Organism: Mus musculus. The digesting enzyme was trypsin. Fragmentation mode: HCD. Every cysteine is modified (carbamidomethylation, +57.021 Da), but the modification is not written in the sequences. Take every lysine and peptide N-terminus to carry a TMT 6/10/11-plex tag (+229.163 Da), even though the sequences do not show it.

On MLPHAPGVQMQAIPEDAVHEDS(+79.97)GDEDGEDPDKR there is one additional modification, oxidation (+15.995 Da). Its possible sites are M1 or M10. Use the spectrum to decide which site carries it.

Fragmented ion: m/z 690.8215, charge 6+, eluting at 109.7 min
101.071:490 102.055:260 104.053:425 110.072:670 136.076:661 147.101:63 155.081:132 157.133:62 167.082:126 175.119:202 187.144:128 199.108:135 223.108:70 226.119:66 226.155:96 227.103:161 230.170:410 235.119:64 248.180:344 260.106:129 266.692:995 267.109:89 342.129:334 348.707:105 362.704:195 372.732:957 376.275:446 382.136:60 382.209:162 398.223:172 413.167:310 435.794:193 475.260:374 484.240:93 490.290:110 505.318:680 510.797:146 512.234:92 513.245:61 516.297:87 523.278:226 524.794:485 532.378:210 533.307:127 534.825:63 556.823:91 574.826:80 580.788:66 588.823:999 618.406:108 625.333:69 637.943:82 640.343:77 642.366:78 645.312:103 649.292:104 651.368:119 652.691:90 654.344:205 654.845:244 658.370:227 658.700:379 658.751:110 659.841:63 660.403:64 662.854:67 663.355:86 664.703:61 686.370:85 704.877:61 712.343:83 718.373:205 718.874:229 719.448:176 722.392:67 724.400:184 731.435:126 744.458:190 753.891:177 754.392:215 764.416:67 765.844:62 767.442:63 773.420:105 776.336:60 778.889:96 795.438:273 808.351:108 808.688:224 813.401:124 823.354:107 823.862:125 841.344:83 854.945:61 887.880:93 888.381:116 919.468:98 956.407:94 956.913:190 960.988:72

The site that agrees with b7^2 at 475.260, b8^2 at 524.794 and b9^2 at 588.823 is M1 and not M10. The site of modification is M1; the peptide is M(+15.99)LPHAPGVQMQAIPEDAVHEDS(+79.97)GDEDGEDPDKR.

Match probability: 0.99
Identified fragments: 101.07 [Q immonium] | 102.06 [E immonium] | 104.05 [M immonium] | 110.07 [H immonium] | 155.08 [internal PG] | 175.12 [y1] | 199.11 [internal PE-CO] | 226.12 [internal APG] | 227.10 [internal PE] | 230.17 [cleaved tag] | 235.12 [internal PH] | 260.11 [internal QM] | 266.69 [y2^2] | 267.11 [internal HE] | 342.13 [internal PED] | 362.70 [b4^2] | 372.73 [y4^2] | 382.14 [internal HED] | 382.21 [internal PGVQ] | 398.22 [b5^2] | 413.17 [internal PEDA] | 475.26 [b7^2] | 490.29 [b2] | 512.23 [internal PEDAV] | 513.25 [internal PGVQM] | 523.28 [y7^2] | 524.79 [b8^2] | 532.38 [y2] | 580.79 [y8^2] | 588.82 [b9^2] | 645.31 [y9^2] | 649.29 [internal PEDAVH] | 654.34 [b10^2] | 654.85 [b10^2 13C] | 660.40 [b4-CH4SO] | 718.37 [b11^2] | 718.87 [b11^2 13C] | 724.40 [b4] | 731.44 [b5-CH4SO] | 744.46 [y4] | 753.89 [b12^2] | 754.39 [b12^2 13C] | 765.84 [y12-H3PO4^2] | 767.44 [a5] | 795.44 [b5] | 823.35 [y13-H3PO4^2] | 823.86 [y13-H3PO4^2 13C] | 887.88 [y14-H3PO4^2] | 888.38 [y14-H3PO4^2 13C] | 956.41 [y15-H3PO4^2] | 956.91 [y15-H3PO4^2 13C]